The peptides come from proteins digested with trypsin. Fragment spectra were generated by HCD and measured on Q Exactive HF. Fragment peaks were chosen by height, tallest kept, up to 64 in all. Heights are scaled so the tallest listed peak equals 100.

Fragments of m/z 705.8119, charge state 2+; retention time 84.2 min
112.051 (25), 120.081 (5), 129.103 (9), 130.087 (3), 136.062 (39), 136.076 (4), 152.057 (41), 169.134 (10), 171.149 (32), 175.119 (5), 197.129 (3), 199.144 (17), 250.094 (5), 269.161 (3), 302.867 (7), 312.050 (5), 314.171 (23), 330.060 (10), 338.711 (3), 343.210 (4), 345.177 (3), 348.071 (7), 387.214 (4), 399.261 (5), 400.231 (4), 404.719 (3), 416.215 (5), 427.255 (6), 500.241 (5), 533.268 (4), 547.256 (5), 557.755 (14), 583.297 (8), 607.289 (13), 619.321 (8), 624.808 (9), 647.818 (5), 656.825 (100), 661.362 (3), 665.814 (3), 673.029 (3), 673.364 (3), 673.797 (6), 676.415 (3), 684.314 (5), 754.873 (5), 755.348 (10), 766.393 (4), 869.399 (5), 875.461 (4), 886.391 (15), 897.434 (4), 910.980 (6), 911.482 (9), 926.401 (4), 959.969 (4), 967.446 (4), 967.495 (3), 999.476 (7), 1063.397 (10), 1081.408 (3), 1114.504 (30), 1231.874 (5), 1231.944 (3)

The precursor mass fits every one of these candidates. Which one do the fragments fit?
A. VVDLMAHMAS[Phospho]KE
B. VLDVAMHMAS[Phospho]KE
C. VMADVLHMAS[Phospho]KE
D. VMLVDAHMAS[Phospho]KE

A, that is, VVDLMAHMAS[Phospho]KE.

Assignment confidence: secure, 99%
What each peak is: a(2) at 171.149 | b(2) at 199.144 | b(3) at 314.171 | y(3)-H3PO4 at 345.177 | a(4) at 399.261 | y(4)-H3PO4 at 416.215 | b(4) at 427.255 | y(9)-H3PO4++ at 500.241 | y(5)-H3PO4 at 547.256 | y(10)-H3PO4++ at 557.755 | b(11)-H3PO4++ at 583.297 | y(11)-H3PO4++ at 607.289 | parent-H3PO4++ at 656.825 | y(6)-H3PO4 at 684.314 | y(7)-H3PO4 at 755.348 | b(7) at 766.393 | y(8)-H3PO4 at 886.391 | b(8) at 897.434 | y(9)-H3PO4 at 999.476 | y(10)-H3PO4 at 1114.504